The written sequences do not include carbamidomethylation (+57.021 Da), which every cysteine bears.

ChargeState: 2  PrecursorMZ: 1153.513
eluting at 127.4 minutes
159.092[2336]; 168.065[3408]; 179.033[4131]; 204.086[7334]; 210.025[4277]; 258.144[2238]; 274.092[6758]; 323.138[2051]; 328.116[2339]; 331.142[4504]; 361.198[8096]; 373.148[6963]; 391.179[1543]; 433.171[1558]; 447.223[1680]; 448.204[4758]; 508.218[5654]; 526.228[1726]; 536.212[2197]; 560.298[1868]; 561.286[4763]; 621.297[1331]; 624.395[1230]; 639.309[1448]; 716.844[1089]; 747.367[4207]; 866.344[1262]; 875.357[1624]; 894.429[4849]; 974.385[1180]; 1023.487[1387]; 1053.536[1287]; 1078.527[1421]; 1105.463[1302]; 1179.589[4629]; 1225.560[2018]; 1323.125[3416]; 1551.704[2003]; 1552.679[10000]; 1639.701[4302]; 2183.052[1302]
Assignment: EGFGYLSPDDTTEFWLGN[Deamidated]EK - 90%
Mods: deamidation on N18
Share of listed intensity explained: 39%
Bonds covered: 9 of 19
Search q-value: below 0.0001
Measured neutral mass: 2305.011 Da
Assignments: 159.092 W immonium, 258.144 y_2-H2O, 373.148 b_4-H2O, 391.179 y_3, 448.204 y_4, 536.212 b_5-H2O, 561.286 y_5, 747.367 y_6, 894.429 y_7, 1023.487 y_8, 1225.560 y_10, 1552.679 y_13, 1639.701 y_14

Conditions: The specimen is from Salmo salar. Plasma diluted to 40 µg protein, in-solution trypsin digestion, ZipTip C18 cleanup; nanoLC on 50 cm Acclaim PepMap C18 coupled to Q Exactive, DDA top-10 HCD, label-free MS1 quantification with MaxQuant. Sample conditions: material: blood plasma. Digestion: trypsin. Instrument = Q Exactive.